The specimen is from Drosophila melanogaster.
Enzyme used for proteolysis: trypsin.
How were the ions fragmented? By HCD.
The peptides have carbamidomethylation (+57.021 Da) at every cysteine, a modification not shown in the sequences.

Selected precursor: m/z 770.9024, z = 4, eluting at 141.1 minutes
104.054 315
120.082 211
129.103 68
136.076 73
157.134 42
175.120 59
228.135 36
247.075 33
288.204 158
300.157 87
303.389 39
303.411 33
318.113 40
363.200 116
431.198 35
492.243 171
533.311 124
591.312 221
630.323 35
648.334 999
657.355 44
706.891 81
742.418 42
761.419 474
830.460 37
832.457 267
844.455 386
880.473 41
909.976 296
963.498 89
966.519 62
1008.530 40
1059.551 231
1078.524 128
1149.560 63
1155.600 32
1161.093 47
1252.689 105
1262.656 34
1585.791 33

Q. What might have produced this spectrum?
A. {"KTFGVPIAYHQAVQFMLADMAIGVETSR": "99%"}

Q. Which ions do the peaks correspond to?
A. {"104.054": "immonium M", "120.082": "immonium F", "136.076": "immonium Y", "175.120": "y1", "228.135": "internal-VQ", "247.075": "internal-DM", "300.157": "internal-LAD", "318.113": "internal-ADM", "363.200": "y3", "431.198": "internal-MLAD", "492.243": "y4", "533.311": "b5", "591.312": "y5", "630.323": "y6-18", "648.334": "y6", "657.355": "b12^2+", "706.891": "b13^2+", "761.419": "y7", "832.457": "y8", "844.455": "b15^2+", "909.976": "b16^2+", "963.498": "y9", "966.519": "b17^2+", "1059.551": "b19^2+", "1078.524": "y10", "1149.560": "y11", "1262.656": "y12"}

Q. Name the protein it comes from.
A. Medium-chain specific acyl-CoA dehydrogenase, mitochondrial (Mcad, Q9VSA3), residues 303 to 330.